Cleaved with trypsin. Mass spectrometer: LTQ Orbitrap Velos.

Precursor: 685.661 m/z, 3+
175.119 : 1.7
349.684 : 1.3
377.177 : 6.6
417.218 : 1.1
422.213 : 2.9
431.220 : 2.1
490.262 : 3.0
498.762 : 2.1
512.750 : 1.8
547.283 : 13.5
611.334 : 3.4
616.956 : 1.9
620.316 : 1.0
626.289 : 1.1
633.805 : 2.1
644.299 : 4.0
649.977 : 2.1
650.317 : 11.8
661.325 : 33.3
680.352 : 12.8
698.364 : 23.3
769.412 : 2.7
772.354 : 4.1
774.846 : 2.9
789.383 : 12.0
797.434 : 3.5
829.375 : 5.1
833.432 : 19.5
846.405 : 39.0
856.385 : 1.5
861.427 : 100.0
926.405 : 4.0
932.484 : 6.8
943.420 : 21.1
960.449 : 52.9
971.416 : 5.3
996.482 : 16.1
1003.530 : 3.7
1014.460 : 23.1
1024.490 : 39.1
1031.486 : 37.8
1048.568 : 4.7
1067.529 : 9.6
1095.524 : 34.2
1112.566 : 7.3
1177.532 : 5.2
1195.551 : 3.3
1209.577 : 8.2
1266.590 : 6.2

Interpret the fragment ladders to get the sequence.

Precursor m/z = 685.661, charge = 3+, neutral mass = 2053.961 Da.

The y series goes from the C-terminus, and its starting value is water plus a proton (19.018):
y1 175.119: +156.101 = R
y3 377.177: +202.058 = a gap that may be A + M, or D + S (this step gives no order)
y4 490.262: +113.085 = L/I
y5 547.283: +57.021 = G
y6 661.325: +114.042 = N
y7 789.383: +128.058 = Q
y8 846.405: +57.022 = G
y9 960.449: +114.044 = N
y10 1031.486: +71.037 = A
What remains between the final y ion and the whole peptide (MH+)? 1023.48 = a stretch that the mass alone does not identify

The b-ion series, read from the N-terminus, with a start of 1.007 (one proton):
b? 611.334: +610.327 = a stretch that the mass alone does not identify
b? 698.364: +87.030 = S
b? 861.427: +163.063 = Y
b? 1024.490: +163.063 = Y
b? 1095.524: +71.034 = A
b? 1209.577: +114.053 = N
b? 1266.590: +57.013 = G

These singly charged ions give only part of the sequence: [610.327]SYYANGQNGL[202.058]R. L is written for L/I.

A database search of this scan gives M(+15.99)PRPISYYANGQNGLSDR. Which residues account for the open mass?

M(+15.99)PRPI accounts for the 610.327 gap (calc. 610.326).
SD accounts for the 202.058 gap (calc. 202.059).
Calculated mass 2053.964 Da; observed 2053.961 Da.

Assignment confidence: very strong, 99%
Annotation: y1 = 175.119 | b6^2 = 349.684 | y3 = 377.177 | b7-18^2 = 422.213 | b7^2 = 431.220 | y4 = 490.262 | b8^2 = 512.750 | y5 = 547.283 | b5 = 611.334 | b11^2 = 633.805 | y6-17 = 644.299 | y6 = 661.325 | b6-18 = 680.352 | b6 = 698.364 | y7-17 = 772.354 | b14-17^2 = 774.846 | y7 = 789.383 | b7-64 = 797.434 | y8-17 = 829.375 | a7 = 833.432 | y8 = 846.405 | b7 = 861.427 | y9-17 = 943.420 | y9 = 960.449 | y10-17 = 1014.460 | b8 = 1024.490 | y10 = 1031.486 | a9 = 1067.529 | b9 = 1095.524 | y11-17 = 1177.532 | b10 = 1209.577 | b11 = 1266.590